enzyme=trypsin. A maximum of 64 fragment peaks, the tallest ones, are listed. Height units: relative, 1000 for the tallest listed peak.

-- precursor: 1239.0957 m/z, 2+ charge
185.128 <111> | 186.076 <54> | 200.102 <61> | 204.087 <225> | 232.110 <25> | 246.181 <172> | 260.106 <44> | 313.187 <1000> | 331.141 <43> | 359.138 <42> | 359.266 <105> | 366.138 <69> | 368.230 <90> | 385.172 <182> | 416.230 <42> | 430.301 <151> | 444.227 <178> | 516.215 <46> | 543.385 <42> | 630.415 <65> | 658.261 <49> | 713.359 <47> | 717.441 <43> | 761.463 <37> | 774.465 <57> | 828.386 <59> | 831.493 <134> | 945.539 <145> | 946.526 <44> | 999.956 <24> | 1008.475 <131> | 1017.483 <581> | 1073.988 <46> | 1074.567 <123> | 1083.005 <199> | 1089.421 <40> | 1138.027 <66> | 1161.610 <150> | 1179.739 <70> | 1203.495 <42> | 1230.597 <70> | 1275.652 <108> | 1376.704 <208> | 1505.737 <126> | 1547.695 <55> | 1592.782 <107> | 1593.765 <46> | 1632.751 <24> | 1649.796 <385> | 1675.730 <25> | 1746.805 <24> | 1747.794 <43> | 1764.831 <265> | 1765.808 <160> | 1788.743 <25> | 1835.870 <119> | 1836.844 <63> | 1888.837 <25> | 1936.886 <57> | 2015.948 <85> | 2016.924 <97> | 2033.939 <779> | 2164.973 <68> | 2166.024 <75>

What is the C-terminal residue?
Lysine, K.

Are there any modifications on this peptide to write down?
No, none to report.

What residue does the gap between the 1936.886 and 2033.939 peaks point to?
The gap is 97.053, which matches proline (P), residue mass 97.053.

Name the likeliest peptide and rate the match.
IAQMPTADGSETNSENGGSSLAIVK
Conf.: 99%

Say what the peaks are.
- 313.187: b3
- 2033.939: y21
- 1017.483: y21²⁺
- 1649.796: y17
- 1764.831: y18
- 1376.704: y14
- 1083.005: y22²⁺
- 385.172: int(PTAD)
- 444.227: b4
- 246.181: y2
- 430.301: y4
- 1161.610: y12
- 945.539: y10
- 831.493: y9
- 1008.475: y21-H2O²⁺
- 1505.737: y15
- 1074.567: y11
- 1835.870: y19
- 185.128: b2
- 1275.652: y13
- 1592.782: y16
- 359.266: y3
- 2016.924: y21-NH3
- 2015.948: y21-H2O
- 1230.597: prec-NH3²⁺
- 2164.973: y22
- 1138.027: y23-H2O²⁺
- 630.415: y6
- 200.102: int(AQ)
- 828.386: b8
- 1936.886: y20
- 774.465: y8
- 713.359: b7
- 1073.988: y22-H2O²⁺
- 260.106: int(QM)
- 331.141: int(AQM)
- 1747.794: y18-NH3
- 717.441: y7
- 543.385: y5
- 416.230: a4
- 232.110: int(QM-CO)
- 1632.751: y17-NH3
- 1746.805: y18-H2O